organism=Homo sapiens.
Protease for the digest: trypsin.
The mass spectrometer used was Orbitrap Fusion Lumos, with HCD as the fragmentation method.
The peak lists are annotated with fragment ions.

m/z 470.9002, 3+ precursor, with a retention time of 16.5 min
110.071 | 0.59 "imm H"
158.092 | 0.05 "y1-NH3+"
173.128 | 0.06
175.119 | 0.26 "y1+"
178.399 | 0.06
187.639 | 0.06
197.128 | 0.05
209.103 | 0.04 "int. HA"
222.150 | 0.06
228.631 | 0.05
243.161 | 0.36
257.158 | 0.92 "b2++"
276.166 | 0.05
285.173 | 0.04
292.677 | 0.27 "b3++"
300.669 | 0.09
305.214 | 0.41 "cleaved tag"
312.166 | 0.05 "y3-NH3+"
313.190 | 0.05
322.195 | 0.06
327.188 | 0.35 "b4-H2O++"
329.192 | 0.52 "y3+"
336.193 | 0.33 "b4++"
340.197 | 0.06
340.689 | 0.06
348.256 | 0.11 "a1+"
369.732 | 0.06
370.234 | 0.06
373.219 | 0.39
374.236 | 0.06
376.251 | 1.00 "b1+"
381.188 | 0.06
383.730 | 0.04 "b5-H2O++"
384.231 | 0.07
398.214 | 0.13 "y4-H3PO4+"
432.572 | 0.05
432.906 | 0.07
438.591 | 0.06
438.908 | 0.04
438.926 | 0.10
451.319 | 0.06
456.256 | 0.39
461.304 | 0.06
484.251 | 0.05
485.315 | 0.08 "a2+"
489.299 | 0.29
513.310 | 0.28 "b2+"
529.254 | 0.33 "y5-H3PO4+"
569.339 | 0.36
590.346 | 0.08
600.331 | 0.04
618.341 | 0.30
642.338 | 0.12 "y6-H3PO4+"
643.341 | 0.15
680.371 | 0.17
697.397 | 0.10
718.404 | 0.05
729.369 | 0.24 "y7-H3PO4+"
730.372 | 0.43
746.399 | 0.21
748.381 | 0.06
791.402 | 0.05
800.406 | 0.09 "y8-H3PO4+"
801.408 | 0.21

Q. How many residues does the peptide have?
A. The peptide is 10 residues long.

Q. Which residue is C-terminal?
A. The residue is arginine (R).

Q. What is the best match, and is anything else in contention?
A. [TMTpro]-AHASLMS[Phospho]PGR
Conf.: 99%

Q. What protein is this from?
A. Protein NPAT (NPAT, Q14207), residues 201 to 210.